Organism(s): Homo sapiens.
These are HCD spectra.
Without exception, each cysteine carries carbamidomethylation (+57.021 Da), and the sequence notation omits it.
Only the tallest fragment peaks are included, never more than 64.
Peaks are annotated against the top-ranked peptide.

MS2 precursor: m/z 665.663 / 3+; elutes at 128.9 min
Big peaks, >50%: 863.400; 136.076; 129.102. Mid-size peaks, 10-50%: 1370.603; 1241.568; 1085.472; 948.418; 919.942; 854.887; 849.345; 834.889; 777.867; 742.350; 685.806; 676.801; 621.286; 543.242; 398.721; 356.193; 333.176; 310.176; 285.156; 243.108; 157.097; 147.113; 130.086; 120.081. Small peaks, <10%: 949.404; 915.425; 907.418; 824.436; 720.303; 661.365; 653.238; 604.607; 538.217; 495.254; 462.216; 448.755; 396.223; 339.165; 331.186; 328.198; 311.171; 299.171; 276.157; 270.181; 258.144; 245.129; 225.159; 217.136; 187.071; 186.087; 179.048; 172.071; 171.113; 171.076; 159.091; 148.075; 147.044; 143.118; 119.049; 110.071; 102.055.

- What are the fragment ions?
  147.113 (y1 +K) | 276.157 (y2 +E) | 333.176 (y3 +G) | 462.216 (y4 +E) | 720.303 (y6 +EE) | 849.345 (y7 +E) | 948.418 (y8 +V) | 1085.472 (y9 +H) | 543.242 (y9++) | 1241.568 (y11 +GV) | 621.286 (y11++) | 1370.603 (y12 +E) | 685.806 (y12++) | 742.350 (y13++ +L) | 777.867 (y14++ +A) | 834.889 (y15++ +N) | 863.400 (y16++ +G) | 919.942 (y17++ +L) | 157.097 (b2 +GV) | 270.181 (b3 +L) | 130.086 (y1-NH3) | 258.144 (y2-H2O) | 676.801 (y12-H2O++) | 854.887 (y16-NH3++) | 495.254 (b6-NH3) | 129.102 (a2) | 143.118 (internal LG-CO) | 171.113 (internal LG) | 172.071 (internal GN) | 186.087 (internal NA) | 187.071 (internal EG) | 243.108 (internal GNA) | 285.156 (internal LGN) | 299.171 (internal NAL) | 356.193 (internal LGNA) | 102.055 (immonium E) | 110.071 (immonium H)

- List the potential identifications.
  GVLGNALEGVHVEEEEGEK
Match confidence: 0.99
Other possibilities: none

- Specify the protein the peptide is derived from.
  Nuclear autoantigenic sperm protein (NASP, P49321), residues 104 to 122.

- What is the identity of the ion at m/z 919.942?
  m/z 919.942 corresponds to y17++, i.e. the last 17 residues (LGNALEGVHVEEEEGEK), charge 2+.

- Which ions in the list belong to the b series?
  b2 and b3.

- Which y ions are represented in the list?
  y1, y2, y3, y4, y6, y7, y8, y9, y11, y12, y13, y14, y15, y16 and y17.